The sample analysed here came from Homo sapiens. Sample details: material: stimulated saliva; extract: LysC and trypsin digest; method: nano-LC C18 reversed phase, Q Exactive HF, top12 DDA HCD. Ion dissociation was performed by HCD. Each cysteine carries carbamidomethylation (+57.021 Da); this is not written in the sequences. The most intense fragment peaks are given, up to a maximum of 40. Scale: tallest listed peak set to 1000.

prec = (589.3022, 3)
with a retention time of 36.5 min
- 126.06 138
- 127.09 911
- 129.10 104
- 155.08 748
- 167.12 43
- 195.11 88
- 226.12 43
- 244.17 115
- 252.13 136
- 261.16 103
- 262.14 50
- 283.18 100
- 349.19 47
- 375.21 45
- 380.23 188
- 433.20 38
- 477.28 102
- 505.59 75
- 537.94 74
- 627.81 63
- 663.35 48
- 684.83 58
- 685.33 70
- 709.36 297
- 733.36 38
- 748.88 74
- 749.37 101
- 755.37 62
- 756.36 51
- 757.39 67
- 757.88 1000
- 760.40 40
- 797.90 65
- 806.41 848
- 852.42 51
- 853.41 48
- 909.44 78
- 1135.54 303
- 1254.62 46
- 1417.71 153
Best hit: GPPPPGKPQ[+0.9840]GPPPQGDNK, 0.98
Modified residues: deamidation on Q9
Molecular formula: C78H120N22O25
Monoisotopic mass: 1764.8795 Da
Mass error: +3.0 ppm
Share of listed intensity explained: 87%
Bond coverage: 9 of 17
From protein: Basic salivary proline-rich protein 2 (PRB2, P02812)
Peak labels: 127.09 a2 | 129.10 y1-H2O | 155.08 b2 | 167.12 int PP-CO | 195.11 int PP | 226.12 int PQ | 252.13 b3 | 261.16 y2 | 283.18 int PGK | 349.19 b4 | 380.23 int PPGK | 433.20 y4 | 477.28 int PPPGK | 505.59 y15 3+ | 537.94 y16 3+ | 709.36 y14 2+ | 748.88 y15-H2O 2+ | 749.37 y15-NH3 2+ | 755.37 y7 | 757.88 y15 2+ | 797.90 y16-NH3 2+ | 806.41 y16 2+ | 852.42 y8 | 909.44 y9 | 1135.54 y11 | 1417.71 y14